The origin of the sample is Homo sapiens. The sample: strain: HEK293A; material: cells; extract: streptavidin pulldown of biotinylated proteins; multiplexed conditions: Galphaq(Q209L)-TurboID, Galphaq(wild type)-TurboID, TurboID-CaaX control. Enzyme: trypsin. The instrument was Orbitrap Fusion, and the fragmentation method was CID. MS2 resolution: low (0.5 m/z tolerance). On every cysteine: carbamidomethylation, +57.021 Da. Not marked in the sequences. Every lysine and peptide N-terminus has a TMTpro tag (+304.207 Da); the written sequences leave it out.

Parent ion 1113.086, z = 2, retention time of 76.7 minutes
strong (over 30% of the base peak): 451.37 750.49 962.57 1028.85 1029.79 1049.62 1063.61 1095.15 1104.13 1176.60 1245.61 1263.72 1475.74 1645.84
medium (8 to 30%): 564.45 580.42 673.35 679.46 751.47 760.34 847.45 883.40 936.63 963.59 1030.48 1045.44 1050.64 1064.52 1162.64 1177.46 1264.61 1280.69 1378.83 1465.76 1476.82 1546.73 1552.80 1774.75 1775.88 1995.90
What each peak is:
- 451.37: y1 +K
- 580.42: y2 +E
- 679.46: y3 +V
- 750.49: y4 +A
- 962.57: y6 +PD
- 1049.62: y7 +S
- 1162.64: y8 +L
- 1378.83: y10 +SE
- 1465.76: y11 +S
- 1552.80: y12 +S
- 673.35: b4
- 760.34: b5 +S
- 847.45: b6 +S
- 1063.61: b8 +SE
- 1176.60: b9 +L
- 1263.72: b10 +S
- 1475.74: b12 +PD
- 1546.73: b13 +A
- 1645.84: b14 +V
- 1774.75: b15 +E
- 1045.44: b8-H2O
- 1245.61: b10-H2O
- 1104.13: parent-H2O^2
- 751.47: y4+i
- 963.59: y6+i
- 1050.64: y7+i
- 1064.52: b8+i
- 1177.46: b9+i
- 1264.61: b10+i
- 1476.82: b12+i
- 1775.88: b15+i
Suggested sequence: SSGHSSSELSPDAVEK
Probability: 99%
Theoretical neutral mass: 2224.1469 Da
Share of listed intensity explained: 81%
Species: Homo sapiens
Neutral mass: 2224.157 Da